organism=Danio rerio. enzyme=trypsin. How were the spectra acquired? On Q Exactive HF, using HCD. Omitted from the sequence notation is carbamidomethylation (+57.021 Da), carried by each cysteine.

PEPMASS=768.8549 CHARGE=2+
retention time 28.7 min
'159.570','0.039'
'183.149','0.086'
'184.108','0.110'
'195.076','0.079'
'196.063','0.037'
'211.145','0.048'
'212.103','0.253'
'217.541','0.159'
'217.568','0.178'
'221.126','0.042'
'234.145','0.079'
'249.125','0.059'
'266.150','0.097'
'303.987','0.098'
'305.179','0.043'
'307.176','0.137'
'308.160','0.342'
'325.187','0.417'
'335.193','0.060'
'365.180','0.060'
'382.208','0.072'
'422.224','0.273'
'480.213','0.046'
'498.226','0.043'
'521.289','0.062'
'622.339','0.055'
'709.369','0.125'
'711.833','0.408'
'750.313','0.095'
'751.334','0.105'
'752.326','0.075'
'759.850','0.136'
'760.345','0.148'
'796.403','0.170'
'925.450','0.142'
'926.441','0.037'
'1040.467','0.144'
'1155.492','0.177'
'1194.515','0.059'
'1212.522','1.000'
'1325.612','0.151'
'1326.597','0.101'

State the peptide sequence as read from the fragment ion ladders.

Precursor m/z 768.8549, charge 2+, neutral mass 1535.695 Da.

Reading from the C-terminal end, the y series starts at water plus a proton (19.018):
y2 234.145: +215.127 = a gap that may be K + S (this step gives no order)
y3 335.193: +101.048 = T
y4 422.224: +87.031 = S
y5 521.289: +99.065 = V
y6 622.339: +101.050 = T
y7 709.369: +87.030 = S
y8 796.403: +87.034 = S
y9 925.450: +129.047 = E
y10 1040.467: +115.017 = D
y11 1155.492: +115.025 = D
y12 1212.522: +57.030 = G
y13 1325.612: +113.090 = L/I
Beyond the last y ion, up to the whole peptide (MH+): 211.09 = a gap that may be N + P (this step gives no order)

Series: b; read from: N-terminus; start: a proton (1.007):
b2 212.103: +211.096 = a gap that may be N + P (this step gives no order)
b3 325.187: +113.084 = L/I
b4 382.208: +57.021 = G

Partial sequence: {211.096}LGDDESSTVST{215.127}. L = Leu or Ile.

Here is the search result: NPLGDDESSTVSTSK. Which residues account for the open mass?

NP weighs 211.096, for the gap of 211.096.
SK weighs 215.127, for the gap of 215.127.
Whole peptide: calculated 1535.695 Da, measured 1535.695.

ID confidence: almost certain
Fragment annotation: 183.149 internal PL-CO, 184.108 a2, 195.076 b2-NH3, 211.145 internal PL, 212.103 b2, 234.145 y2, 307.176 b3-H2O, 308.160 b3-NH3, 325.187 b3, 335.193 y3, 365.180 b4-NH3, 382.208 b4, 422.224 y4, 480.213 b5-NH3, 521.289 y5, 622.339 y6, 709.369 y7, 711.833 y14++, 759.850 precursor-H2O++, 760.345 precursor-NH3++, 796.403 y8, 925.450 y9, 1040.467 y10, 1155.492 y11, 1194.515 y12-H2O, 1212.522 y12, 1325.612 y13